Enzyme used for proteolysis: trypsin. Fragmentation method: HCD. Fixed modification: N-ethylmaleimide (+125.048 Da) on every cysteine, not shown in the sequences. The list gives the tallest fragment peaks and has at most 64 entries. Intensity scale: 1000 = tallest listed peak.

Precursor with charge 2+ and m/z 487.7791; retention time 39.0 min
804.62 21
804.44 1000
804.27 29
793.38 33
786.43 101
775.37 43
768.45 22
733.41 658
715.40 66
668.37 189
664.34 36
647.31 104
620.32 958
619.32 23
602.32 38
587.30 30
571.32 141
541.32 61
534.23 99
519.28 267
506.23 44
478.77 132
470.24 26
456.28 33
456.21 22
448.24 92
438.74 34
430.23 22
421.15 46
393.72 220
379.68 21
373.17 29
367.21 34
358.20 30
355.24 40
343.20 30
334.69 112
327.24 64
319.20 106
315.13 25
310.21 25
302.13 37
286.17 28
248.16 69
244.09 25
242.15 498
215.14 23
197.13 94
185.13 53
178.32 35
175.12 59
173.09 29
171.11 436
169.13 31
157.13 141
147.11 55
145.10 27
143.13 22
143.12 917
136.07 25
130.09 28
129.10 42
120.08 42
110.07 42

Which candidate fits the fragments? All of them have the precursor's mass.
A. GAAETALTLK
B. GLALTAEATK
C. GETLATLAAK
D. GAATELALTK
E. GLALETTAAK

B

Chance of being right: 99%
Identified fragments: y8 804.44, y6 620.32, a2 143.12, y7 733.41, b3 242.15, b2 171.11, y5 519.28, y8-H2O(2+) 393.72, internal LA-CO 157.13, precursor-H2O(2+) 478.77, y3 319.20, y8-H2O 786.43, internal LT-H2O 197.13, y4 448.24, y2 248.16, y7-H2O 715.40, a4 327.24, y1 147.11, internal LA 185.13, y1-H2O 129.10, b4 355.24, y6-H2O 602.32, internal TAE 302.13, y7(2+) 367.21, b5 456.28, y7-H2O(2+) 358.20, internal TAEA 373.17, internal TA 173.09, y1-NH3 130.09, internal TA-CO 145.10, internal LT 215.14, y4-H2O 430.23